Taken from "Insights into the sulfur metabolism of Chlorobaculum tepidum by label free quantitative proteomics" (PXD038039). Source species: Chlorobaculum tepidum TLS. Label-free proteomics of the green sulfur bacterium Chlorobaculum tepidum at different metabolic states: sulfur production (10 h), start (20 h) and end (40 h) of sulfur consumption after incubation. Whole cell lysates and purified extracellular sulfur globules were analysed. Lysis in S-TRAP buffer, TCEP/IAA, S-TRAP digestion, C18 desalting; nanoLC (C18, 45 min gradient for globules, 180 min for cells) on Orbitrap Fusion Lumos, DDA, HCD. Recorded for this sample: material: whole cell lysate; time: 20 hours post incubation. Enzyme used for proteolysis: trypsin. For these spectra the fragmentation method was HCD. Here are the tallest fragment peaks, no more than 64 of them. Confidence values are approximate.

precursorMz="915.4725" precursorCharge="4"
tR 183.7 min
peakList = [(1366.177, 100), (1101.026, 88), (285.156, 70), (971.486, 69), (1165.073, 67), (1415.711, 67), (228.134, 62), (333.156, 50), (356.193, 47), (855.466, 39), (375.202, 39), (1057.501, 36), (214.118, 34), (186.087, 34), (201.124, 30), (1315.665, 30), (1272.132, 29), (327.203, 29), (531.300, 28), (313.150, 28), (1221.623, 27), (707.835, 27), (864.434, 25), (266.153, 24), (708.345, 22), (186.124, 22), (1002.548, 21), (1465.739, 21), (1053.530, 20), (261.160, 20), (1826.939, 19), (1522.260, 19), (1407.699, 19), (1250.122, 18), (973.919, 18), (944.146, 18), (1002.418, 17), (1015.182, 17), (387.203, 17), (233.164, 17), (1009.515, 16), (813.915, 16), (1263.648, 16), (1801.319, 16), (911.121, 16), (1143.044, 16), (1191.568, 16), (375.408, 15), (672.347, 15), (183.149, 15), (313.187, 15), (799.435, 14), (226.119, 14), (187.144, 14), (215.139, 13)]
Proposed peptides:
1. AVNAFINVVTSTLKSGDDVTLVGFGTFTTGDRAER | 0.99
Modifications: none; Mass error: -0.8 ppm; Intensity explained: 75%; Bond coverage: 18 of 34; Organism: Chlorobaculum tepidum; Order not fixed by the main ion series: A1-N3, F5-I6, N7-V8, G16-D17, L21-V22, G23-D31, A33-R35
Identified fragments: {"y(3)": 375.202, "y(4)": 531.300, "y(4)^2+": 266.153, "y(13)^2+": 707.835, "y(15)^2+": 813.915, "y(16)^2+": 864.434, "y(17)": 1826.939, "y(18)^2+": 971.486, "y(20)^2+": 1057.501, "y(21)^2+": 1101.026, "y(22)^2+": 1165.073, "y(23)^2+": 1221.623, "y(24)^2+": 1272.132, "y(25)^2+": 1315.665, "y(26)^2+": 1366.177, "y(26)^3+": 911.121, "y(27)^2+": 1415.711, "y(27)^3+": 944.146, "y(29)^2+": 1522.260, "y(29)^3+": 1015.182, "b(3)": 285.156, "b(4)": 356.193, "int. NA": 186.087, "int. VN-CO": 186.124, "int. TL-CO": 187.144, "int. VT": 201.124, "int. VN": 214.118, "int. TL": 215.139, "int. IN": 228.134, "int. FI-CO": 233.164, "int. FI": 261.160, "int. NVV": 313.187, "int. INV": 327.203, "int. NAF": 333.156}